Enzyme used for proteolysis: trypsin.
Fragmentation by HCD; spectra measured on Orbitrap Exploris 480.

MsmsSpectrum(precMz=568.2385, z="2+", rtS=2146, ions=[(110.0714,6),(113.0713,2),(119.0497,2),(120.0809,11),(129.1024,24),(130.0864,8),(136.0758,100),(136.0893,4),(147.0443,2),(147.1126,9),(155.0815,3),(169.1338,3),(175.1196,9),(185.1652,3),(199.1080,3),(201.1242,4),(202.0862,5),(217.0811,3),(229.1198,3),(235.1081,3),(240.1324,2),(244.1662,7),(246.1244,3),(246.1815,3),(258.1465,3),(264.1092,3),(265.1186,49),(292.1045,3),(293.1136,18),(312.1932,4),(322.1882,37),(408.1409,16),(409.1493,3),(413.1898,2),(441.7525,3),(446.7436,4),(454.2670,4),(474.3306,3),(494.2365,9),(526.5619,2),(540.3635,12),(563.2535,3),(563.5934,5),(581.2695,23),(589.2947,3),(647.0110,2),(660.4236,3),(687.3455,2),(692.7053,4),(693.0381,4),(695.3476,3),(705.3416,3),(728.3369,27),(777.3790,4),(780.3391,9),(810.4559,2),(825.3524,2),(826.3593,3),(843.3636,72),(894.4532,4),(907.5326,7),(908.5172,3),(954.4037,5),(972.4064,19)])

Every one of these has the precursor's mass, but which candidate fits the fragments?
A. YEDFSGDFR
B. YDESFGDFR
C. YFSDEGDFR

YEDFSGDFR, candidate A. Matched ions (b and y): 9 for A, 6 for B and 5 for C.

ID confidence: near certain, 99%
Assigned peaks:
| m/z | ion |
|---|---|
| 120.0809 | immonium F |
| 136.0758 | immonium Y |
| 175.1196 | y1+ |
| 235.1081 | internal FS |
| 265.1186 | a2+ |
| 293.1136 | b2+ |
| 322.1882 | y2+ |
| 408.1409 | b3+ |
| 494.2365 | y4+ |
| 563.2535 | y5-H2O+ |
| 581.2695 | y5+ |
| 728.3369 | y6+ |
| 825.3524 | y7-H2O+ |
| 843.3636 | y7+ |
| 954.4037 | y8-H2O+ |
| 972.4064 | y8+ |